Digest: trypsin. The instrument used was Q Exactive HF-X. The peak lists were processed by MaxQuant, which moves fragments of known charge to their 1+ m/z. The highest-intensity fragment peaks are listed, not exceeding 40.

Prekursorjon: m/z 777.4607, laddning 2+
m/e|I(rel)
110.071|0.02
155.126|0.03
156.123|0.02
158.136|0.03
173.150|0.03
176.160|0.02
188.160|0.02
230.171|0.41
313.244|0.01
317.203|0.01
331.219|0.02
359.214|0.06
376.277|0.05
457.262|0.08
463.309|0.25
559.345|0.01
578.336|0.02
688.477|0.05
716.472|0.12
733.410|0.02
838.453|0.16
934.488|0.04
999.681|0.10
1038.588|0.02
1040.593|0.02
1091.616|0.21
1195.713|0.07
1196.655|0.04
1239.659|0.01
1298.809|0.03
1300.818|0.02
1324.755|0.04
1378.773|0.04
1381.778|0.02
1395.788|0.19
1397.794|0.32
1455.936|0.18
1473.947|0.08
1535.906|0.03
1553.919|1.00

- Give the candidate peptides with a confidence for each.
  - (tmt)-EK(tmt)PYDSK(tmt) (99%)

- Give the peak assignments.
  p (1553.92); tag ion (230.17); y2 (463.31); b5 (1091.62); y5 (838.45); b2 (716.47); y6 (1195.71); b1 (359.21); a2 (688.48); y1 (376.28); a1 (331.22); y3 (578.34); internal K(tmt)PYD (733.41)

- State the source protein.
  Epithelial cell adhesion molecule (EPCAM, P16422), residues 154 to 160.

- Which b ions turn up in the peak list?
  b1, b2 and b5.

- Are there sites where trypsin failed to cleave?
  It has none.

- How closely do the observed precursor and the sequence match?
  That is an error of -0.1 ppm, since the calculated m/z is 777.4607.